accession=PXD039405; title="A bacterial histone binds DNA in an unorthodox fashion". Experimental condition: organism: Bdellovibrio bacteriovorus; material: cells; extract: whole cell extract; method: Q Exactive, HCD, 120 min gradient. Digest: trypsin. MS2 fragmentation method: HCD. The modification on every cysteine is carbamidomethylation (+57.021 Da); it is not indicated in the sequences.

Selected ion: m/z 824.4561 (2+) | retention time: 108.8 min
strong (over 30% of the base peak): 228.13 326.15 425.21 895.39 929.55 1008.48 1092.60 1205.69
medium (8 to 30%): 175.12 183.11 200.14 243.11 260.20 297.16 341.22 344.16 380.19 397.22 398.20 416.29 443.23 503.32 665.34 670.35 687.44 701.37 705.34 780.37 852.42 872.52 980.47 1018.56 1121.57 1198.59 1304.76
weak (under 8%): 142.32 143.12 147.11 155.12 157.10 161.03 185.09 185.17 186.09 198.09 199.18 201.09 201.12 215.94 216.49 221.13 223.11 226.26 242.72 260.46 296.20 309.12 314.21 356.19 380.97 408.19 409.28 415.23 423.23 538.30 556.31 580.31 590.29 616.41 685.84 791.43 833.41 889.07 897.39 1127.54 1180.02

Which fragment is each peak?
y1 147.11 | int GV 157.10 | int TV-H2O 183.11 | int GQ 186.09 | int TV 201.12 | b3 243.11 | y2 260.20 | int TVL-H2O 296.20 | int TVL 314.21 | b4-H2O 326.15 | b4 344.16 | a5 415.23 | y4 416.29 | b5-H2O 425.21 | b5 443.23 | y5 503.32 | b6-H2O 538.30 | b6 556.31 | y6 616.41 | y7 687.44 | b7-H2O 701.37 | b9 833.41 | y9 872.52 | y10 929.55 | y11 1092.60 | y12 1205.69 | y13 1304.76

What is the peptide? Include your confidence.
GGQTVLYGGQALSGVIK
Match confidence: 0.99

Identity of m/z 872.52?
Peak at m/z 872.52, assigned y9: the last 9 residues (GQALSGVIK), charge 1+.

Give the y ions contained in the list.
y1, y2, y4, y5, y6, y7, y9, y10, y11, y12 and y13.